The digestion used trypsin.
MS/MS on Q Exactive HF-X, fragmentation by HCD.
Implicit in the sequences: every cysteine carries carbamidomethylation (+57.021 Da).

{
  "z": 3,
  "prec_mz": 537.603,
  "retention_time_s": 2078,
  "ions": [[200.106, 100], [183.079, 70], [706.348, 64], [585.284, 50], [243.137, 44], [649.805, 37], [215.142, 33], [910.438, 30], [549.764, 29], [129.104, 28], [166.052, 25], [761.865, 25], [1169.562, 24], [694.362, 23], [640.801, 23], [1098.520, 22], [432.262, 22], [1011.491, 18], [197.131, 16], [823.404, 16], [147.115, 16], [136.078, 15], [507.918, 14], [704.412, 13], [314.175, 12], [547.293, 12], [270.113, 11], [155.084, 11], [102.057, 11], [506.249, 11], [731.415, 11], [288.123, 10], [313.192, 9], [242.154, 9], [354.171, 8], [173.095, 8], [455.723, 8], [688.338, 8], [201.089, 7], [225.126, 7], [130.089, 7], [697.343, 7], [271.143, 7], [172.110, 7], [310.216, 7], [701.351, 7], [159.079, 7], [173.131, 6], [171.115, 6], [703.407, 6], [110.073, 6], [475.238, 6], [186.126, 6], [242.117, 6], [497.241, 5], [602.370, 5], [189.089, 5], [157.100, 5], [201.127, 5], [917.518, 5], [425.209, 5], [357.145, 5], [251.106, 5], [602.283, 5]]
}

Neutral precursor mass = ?
1609.787 Da; that is (m/z − 1.00728) times 3.

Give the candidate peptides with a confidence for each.
AQLEASTSEFDREK
How sure: 99%

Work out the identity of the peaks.
102.06 imm(E), 129.10 y1-H2O, 130.09 y1-NH3, 147.12 y1, 159.08 int AS, 172.11 a2, 173.10 int EA-CO, 183.08 b2-NH3, 189.09 int ST, 200.11 b2, 201.09 int EA, 215.14 int LE-CO, 225.13 int LE-H2O, 242.15 int QL, 243.14 int LE, 270.11 int EAS-H2O, 288.12 int EAS, 313.19 b3, 314.18 int LEA, 425.21 b4-NH3, 432.26 y3, 455.72 y7(2+), 497.24 y8-H2O(2+), 506.25 y8(2+), 547.29 y4, 549.76 y9(2+), 585.28 y10(2+), 640.80 y11-H2O(2+), 649.81 y11(2+), 694.36 y5, 697.34 y12-H2O(2+), 701.35 b7, 706.35 y12(2+), 761.87 y13-NH3(2+), 823.40 y6, 910.44 y7, 1011.49 y8, 1098.52 y9, 1169.56 y10